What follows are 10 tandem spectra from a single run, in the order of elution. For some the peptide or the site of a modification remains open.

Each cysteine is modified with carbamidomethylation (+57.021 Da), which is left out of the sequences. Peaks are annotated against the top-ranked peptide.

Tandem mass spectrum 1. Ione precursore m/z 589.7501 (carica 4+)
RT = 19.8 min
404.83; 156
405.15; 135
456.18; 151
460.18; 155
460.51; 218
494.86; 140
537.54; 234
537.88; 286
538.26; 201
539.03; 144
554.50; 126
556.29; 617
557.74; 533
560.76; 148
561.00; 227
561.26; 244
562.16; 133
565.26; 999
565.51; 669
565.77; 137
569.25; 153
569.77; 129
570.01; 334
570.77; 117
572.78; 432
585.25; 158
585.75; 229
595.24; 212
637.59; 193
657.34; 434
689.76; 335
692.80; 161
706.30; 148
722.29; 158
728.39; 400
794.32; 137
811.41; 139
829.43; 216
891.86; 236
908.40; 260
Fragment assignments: b10^3 at 404.83, y4 at 556.29, b10-H3PO4^2 at 557.74, precursor-H3PO4^4 at 565.26, precursor-H3PO4^4+i at 565.51, y10^2 at 572.78, precursor-H2O^4 at 585.25, y5 at 657.34, b12-H2O^2 at 689.76, y6 at 728.39, y7-H2O at 811.41, y7 at 829.43, b16-H2O^2 at 891.86, b8 at 908.40
Likeliest peptide: RENHGQADHS[Phospho]PSMTATHFPR (prob. 0.90)
Calculated monoisotopic mass: 2354.9964 Da | Precursor error: -10.7 ppm | Cleavages seen: 6 of 19 | Stretches of unproven order: R1-D8, H9-S10, P11-M13, H17-R20

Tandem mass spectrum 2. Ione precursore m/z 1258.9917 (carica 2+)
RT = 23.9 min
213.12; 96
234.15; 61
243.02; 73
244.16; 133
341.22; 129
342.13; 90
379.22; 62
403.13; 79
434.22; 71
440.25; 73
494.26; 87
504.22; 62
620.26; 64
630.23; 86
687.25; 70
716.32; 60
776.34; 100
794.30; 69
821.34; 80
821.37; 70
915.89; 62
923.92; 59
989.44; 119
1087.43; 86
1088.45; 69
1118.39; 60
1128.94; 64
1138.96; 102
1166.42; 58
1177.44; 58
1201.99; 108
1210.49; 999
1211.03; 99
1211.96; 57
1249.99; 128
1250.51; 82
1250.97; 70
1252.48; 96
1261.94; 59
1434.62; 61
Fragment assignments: y2 at 244.16, y3 at 341.22, y4-H2O at 504.22, b6-H2O at 630.23, b7-H2O at 687.25, y7-NH3 at 794.30, b11-NH3 at 1087.43, precursor-NH3^2 at 1249.99
Likeliest peptide: QDTSSEGVSNVEDQNDSDST[Phospho]PPK at M+1 (prob. 0.20); else QDTSSEGVSNVEDQNDSDS[Phospho]TPPK at M+1 (prob. 0.10); else QDTSSEGVSNVEDQNDS[Phospho]DSTPPK at M+1 (prob. 0.10); else none of these (prob. 0.60)

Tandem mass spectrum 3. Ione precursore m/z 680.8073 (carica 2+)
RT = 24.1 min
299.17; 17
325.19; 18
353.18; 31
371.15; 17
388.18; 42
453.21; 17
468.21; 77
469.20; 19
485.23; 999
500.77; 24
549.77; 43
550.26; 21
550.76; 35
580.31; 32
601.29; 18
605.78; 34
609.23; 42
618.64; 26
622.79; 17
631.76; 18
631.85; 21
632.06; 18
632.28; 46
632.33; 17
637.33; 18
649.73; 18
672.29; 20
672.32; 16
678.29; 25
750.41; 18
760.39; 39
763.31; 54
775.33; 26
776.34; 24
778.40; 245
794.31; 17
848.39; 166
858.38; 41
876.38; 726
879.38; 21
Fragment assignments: int PPSA at 353.18, y4-NH3 at 371.15, y4 at 388.18, y5-NH3 at 468.21, y5 at 485.23, y6-H2O at 580.31, b12-H2O^2 at 605.78, b5 at 609.23, y7-H2O at 637.33, b8-H3PO4 at 778.40, a8 at 848.39, b8-H2O at 858.38, b8 at 876.38
Likeliest peptide: TPKDS[Phospho]PGIPPSAN (prob. 0.75); else T[Phospho]PKDSPGIPPSAN (prob. 0.10)

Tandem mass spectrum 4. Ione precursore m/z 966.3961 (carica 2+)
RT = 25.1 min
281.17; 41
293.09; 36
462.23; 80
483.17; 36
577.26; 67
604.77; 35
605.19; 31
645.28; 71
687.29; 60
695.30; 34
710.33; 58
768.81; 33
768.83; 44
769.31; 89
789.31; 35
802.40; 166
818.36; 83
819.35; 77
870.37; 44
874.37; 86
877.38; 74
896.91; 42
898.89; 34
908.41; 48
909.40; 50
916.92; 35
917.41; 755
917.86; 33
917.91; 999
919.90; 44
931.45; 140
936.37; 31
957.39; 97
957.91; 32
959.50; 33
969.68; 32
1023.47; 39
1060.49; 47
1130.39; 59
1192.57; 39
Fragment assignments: y4 at 462.23, y5 at 577.26, b6-H3PO4 at 645.28, y12-H3PO4^2 at 687.29, y13-H3PO4^2 at 768.83, y7 at 802.40, y14-H3PO4^2 at 818.36, precursor-H3PO4^2 at 917.41, y15^2 at 917.86, precursor-H3PO4^2+i at 917.91, y8 at 931.45, precursor-H2O^2 at 957.39, y9 at 1060.49, b9 at 1130.39
Likeliest peptide: PTVYS[Phospho]DEEEPKDESAR (prob. 0.95)
Calculated monoisotopic mass: 1930.7833 Da | Precursor error: -2.9 ppm | Cleavages seen: 6 of 15 | Stretches of unproven order: T2-E7, P10-K11, E13-R16

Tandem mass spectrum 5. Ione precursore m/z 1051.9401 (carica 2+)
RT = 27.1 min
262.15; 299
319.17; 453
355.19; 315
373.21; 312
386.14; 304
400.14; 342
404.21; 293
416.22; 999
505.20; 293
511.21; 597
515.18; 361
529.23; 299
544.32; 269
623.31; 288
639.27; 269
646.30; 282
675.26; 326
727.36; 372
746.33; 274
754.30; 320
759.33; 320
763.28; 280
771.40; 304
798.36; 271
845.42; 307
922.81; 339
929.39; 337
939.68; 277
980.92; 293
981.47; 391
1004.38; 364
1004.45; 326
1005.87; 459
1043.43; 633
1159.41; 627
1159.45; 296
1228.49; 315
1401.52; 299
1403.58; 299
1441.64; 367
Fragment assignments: y2 at 262.15, y3 at 319.17, b4-H2O at 355.19, b4 at 373.21, y4 at 416.22, b8-H2O at 727.36, precursor-NH3^2 at 1043.43, y11 at 1159.41
Likeliest peptide: VVSSVDSAQASDMGGES[Phospho]PGSR (prob. 0.20); else VVSSVDSAQAS[Phospho]DMGGESPGSR (prob. 0.20); else none of these (prob. 0.60)

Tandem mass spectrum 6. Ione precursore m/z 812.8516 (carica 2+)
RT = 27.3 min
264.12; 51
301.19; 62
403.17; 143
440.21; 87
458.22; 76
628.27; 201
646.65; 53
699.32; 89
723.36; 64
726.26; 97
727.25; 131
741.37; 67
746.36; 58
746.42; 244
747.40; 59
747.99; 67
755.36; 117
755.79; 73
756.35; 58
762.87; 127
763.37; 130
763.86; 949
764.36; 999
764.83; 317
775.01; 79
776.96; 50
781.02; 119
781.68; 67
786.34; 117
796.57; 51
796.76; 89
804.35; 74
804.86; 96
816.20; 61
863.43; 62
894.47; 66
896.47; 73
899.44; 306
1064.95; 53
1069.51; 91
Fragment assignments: y4-H3PO4 at 403.17, b5-H2O at 440.21, b5 at 458.22, y6-H3PO4 at 628.27, b8-H2O at 723.36, y6 at 726.26, b8 at 741.37, precursor-H3PO4^2 at 763.86, precursor-H3PO4^2+i at 764.36, y8-H3PO4 at 786.34, precursor-NH3^2 at 804.35, precursor-NH3^2+i at 804.86, b10 at 899.44, y11-H3PO4 at 1069.51
Likeliest peptide: TPASTPVSGTPQAS[Phospho]PM[Oxidation] (prob. 0.75); else none of these (prob. 0.25)

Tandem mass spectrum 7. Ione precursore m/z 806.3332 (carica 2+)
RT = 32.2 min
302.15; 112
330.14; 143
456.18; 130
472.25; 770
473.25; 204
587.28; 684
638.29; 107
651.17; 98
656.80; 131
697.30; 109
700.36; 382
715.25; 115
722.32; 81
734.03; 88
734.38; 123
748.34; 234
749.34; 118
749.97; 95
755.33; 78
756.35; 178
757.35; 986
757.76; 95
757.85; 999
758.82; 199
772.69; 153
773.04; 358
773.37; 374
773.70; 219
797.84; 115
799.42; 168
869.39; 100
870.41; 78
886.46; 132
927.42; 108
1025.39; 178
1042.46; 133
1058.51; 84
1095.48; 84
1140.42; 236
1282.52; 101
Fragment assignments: b5 at 330.14, b7-H3PO4 at 456.18, y4 at 472.25, y5 at 587.28, b8-H2O at 651.17, y14-H3PO4^2 at 656.80, y6 at 700.36, b10-H3PO4 at 715.25, precursor-H3PO4^2 at 757.35, precursor-H3PO4^2+i at 757.85, y7 at 799.42, y8 at 886.46, b12-H3PO4 at 927.42, b12 at 1025.39, y10 at 1058.51, b13 at 1140.42, y12 at 1282.52
Likeliest peptide: SGGGAGS[Phospho]N[Deamidated]GSVLDPAER (prob. 0.90)
Calculated monoisotopic mass: 1610.6574 Da | Precursor error: -3.4 ppm | Cleavages seen: 7 of 16 | Stretches of unproven order: S1-A5, G6-S7, N8-G9, P14-R17

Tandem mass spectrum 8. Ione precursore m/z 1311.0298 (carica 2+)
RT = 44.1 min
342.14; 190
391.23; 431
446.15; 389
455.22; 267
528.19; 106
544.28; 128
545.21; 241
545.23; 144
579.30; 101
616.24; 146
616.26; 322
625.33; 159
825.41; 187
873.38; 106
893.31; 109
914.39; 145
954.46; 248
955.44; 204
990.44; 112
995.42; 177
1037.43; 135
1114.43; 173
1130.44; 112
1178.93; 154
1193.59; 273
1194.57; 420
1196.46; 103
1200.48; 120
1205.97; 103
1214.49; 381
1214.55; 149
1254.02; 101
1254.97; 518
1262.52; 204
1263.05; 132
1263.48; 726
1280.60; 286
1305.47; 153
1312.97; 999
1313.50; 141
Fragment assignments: y3 at 342.14, b4 at 446.15, y4 at 455.22, b5-NH3 at 528.19, b5 at 545.21, b6 at 616.26, y7 at 825.41, b8-H2O at 893.31, y8 at 954.46, b11-H3PO4 at 1114.43, y11 at 1193.59, y12 at 1280.60
Likeliest peptide: DSDQVAQS[Phospho]DGEESPAAEEQLLGEH (prob. 0.75); else DSDQVAQSDGEES[Phospho]PAAEEQLLGEH (prob. 0.15)

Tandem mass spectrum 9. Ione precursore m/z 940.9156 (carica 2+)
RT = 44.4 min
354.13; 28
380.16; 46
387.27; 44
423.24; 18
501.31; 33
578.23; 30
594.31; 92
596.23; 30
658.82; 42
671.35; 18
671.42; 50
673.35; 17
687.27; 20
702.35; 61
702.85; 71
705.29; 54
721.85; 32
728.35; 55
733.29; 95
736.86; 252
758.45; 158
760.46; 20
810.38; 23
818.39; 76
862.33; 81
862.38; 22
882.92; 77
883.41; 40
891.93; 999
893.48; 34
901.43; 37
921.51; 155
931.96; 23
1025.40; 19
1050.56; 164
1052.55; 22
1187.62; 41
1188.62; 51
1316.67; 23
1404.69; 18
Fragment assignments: b3-H3PO4 at 380.16, y3 at 387.27, y4 at 501.31, y10^2 at 594.31, b5-H3PO4 at 596.23, y11^2 at 658.82, y6 at 671.42, y12^2 at 702.35, y12^2+i at 702.85, b6-H3PO4 at 733.29, y13-H3PO4^2 at 736.86, y7 at 758.45, y14-H3PO4^2 at 818.39, b7-H3PO4 at 862.33, precursor-H3PO4^2 at 891.93, y8 at 921.51, b8-H3PO4 at 1025.40, y9 at 1050.56, y10 at 1187.62, y10+i at 1188.62, y11 at 1316.67
Likeliest peptide: FYS[Phospho]SEHEYSGLNIVR (prob. 0.95)
Calculated monoisotopic mass: 1879.8142 Da | Precursor error: +1.3 ppm | Cleavages seen: 9 of 14 | Stretches of unproven order: F1-S3, G10-L11, I13-R15

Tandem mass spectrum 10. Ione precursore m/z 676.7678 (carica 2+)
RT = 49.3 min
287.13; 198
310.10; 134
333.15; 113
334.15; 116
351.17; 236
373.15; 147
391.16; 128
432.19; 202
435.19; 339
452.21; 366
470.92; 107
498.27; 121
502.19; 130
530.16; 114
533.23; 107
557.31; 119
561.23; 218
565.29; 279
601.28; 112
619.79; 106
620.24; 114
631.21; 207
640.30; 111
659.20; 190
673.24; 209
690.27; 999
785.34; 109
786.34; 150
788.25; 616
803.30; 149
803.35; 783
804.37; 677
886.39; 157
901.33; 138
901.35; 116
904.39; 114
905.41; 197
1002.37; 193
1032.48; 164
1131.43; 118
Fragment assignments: int TQG at 287.13, y3 at 351.17, b4-H3PO4 at 432.19, y4-NH3 at 435.19, y4 at 452.21, b4 at 530.16, b5-H3PO4 at 561.23, y5 at 565.29, b5 at 659.20, b6-H3PO4 at 690.27, b6 at 788.25, b7-H3PO4 at 803.35, b7 at 901.33, b8-H3PO4 at 904.39, b8 at 1002.37
Likeliest peptide: AYS[Phospho]QEEITQGF (prob. 0.99)
Calculated monoisotopic mass: 1351.5333 Da | Precursor error: -9.1 ppm | Cleavages seen: 5 of 10 | Stretches of unproven order: A1-Q4, Q9-F11

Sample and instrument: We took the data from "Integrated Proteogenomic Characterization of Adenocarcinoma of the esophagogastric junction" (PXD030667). The specimen is from Homo sapiens. Proteolysis: trypsin. What were the spectra measured on? autoflex.